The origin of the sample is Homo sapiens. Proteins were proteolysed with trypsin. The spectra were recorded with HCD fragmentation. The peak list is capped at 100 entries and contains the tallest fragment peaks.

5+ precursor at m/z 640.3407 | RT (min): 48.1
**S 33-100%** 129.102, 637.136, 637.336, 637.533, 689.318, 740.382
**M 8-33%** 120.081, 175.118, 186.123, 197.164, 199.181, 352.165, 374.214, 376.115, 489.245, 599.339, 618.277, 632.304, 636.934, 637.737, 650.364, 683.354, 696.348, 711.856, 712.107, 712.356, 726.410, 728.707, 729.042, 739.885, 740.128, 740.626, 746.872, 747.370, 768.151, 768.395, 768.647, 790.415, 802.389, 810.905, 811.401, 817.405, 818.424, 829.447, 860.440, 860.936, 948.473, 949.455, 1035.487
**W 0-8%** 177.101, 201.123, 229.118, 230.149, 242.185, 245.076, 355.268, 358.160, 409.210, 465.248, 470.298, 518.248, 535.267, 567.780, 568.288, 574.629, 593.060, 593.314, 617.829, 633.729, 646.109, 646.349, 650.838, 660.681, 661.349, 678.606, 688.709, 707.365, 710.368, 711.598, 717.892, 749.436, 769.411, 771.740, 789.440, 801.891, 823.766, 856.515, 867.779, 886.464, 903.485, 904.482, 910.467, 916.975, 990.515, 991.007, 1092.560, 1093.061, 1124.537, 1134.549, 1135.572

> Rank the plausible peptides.
KLIDEMVGKGFFLVQTKEVSMKAEDAQR, probability 99%

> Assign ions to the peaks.
175.118: y(1) | 374.214: y(3) | 489.245: y(4) | 618.277: y(5) | 689.318: y(6) | 817.405: y(7) | 409.210: y(7)++ | 948.473: y(8) | 1035.487: y(9) | 518.248: y(9)++ | 1134.549: y(10) | 567.780: y(10)++ | 632.304: y(11)++ | 696.348: y(12)++ | 746.872: y(13)++ | 810.905: y(14)++ | 860.440: y(15)++ | 916.975: y(16)++ | 990.515: y(17)++ | 660.681: y(17)+++ | 1092.560: y(19)++ | 728.707: y(19)+++ | 790.415: y(21)+++ | 242.185: b(2) | 355.268: b(3) | 470.298: b(4) | 599.339: b(5) | 829.447: b(7) | 886.464: b(8) | 683.354: b(12)++ | 789.440: b(14)++ | 688.709: b(18)+++ | 801.891: y(14)-H2O++ | 802.389: y(14)-NH3++ | 712.356: b(6)-H2O | 636.934: precursor-NH3^5 | 352.165: GFF internal | 358.160: IDE internal | 376.115: DEM internal | 465.248: GFFL internal | 120.081: F immonium | 637.136: precursor-NH3^5 isotope | 637.336: precursor-NH3^5 2nd isotope | 637.533: precursor-NH3^5 3rd isotope | 729.042: y(19)+++ isotope | 747.370: y(13)++ isotope | 811.401: y(14)++ isotope | 860.936: y(15)++ isotope | 1093.061: y(19)++ isotope

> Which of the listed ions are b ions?
b2, b3, b4, b5, b7, b8, b12, b14 and b18.

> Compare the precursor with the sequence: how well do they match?
Error in ppm: +1.5 (calculated m/z 640.3398).

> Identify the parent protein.
Protein XRP2 (RP2, O75695), residues 252 to 279.